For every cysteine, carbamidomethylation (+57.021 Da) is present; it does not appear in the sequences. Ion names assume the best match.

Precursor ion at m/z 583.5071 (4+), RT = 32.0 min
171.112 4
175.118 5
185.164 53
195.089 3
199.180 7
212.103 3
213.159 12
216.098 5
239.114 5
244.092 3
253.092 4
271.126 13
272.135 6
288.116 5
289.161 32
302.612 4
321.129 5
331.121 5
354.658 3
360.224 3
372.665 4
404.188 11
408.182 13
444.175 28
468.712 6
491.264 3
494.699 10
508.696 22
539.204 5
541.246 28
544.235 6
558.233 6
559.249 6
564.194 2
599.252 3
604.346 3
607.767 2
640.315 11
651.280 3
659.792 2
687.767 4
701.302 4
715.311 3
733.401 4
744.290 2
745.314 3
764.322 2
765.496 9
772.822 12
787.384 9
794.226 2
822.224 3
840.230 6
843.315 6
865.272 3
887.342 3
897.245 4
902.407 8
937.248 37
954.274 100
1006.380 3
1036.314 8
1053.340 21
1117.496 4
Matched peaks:
171.112	b_2
175.118	y_1
271.126	y_4++
272.135	y_2-NH3
289.161	y_2
331.121	int(SQD)
404.188	y_3
541.246	y_4
559.249	y_9++
640.315	y_5
787.384	y_6
887.342	b_8
902.407	y_7
1117.496	y_9
Top hit: GILGYTEDEVVSQDFVHDNR, carrying a calcium ion in place of two protons (+37.947 Da) at an undetermined site, probable
Protein: Glyceraldehyde-3-phosphate dehydrogenase (PF3D7_1462800, Q8IKK7)
Position in protein: 275-294
Taxon: Plasmodium falciparum

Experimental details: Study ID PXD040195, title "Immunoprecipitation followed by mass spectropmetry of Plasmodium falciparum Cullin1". Derived from Plasmodium falciparum 3D7. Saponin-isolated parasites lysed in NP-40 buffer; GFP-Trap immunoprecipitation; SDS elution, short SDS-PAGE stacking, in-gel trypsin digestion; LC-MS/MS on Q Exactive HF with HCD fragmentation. Sample details: material: parasite lysate (asexual erythrocytic stages); genotype: PfCullin-1 GFP knock-in; treatment: GFP-Trap immunoprecipitation; time: asynchronous culture; medium: RPMI 1640-albumax with human erythrocytes; extract: GFP-Trap eluate, in-gel tryptic digest. The protein sample was treated with trypsin for digestion. These are HCD spectra acquired on Q Exactive HF.